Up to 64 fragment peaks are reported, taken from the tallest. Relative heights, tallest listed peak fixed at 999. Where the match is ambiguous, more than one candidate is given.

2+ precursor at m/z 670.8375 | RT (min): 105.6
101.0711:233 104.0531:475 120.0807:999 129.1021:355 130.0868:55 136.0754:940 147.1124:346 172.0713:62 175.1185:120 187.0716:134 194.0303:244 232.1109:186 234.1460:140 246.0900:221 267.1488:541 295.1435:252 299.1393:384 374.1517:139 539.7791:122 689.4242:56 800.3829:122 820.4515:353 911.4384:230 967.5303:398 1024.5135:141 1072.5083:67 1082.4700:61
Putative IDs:
#1 MNQFMVDKLSK (99%)
Modified residues: none; Share of listed intensity explained: 53%; Backbone bonds with an ion: 6 of 10; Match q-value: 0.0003; Residues whose order the peaks leave open: M1-N2, V6-L9
Fragment annotation: 101.0711 Imm-Q, 104.0531 Imm-M, 120.0807 Imm-F, 129.1021 y1-H2O, 130.0868 y1-NH3, 147.1124 y1, 234.1460 y2, 246.0900 b2, 374.1517 b3, 539.7791 y9-NH3++, 689.4242 y6, 820.4515 y7, 967.5303 y8

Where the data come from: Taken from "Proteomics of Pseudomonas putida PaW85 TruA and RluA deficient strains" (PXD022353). Taxonomy: Pseudomonas putida KT2440. The sample: strain: PaW85 (KT2440 isogenic); material: whole cells; genotype: wild type; medium: M9 glucose + casamino acids; time: mid-log phase. Peptides were produced with trypsin as the protease. Measured on LTQ Orbitrap XL.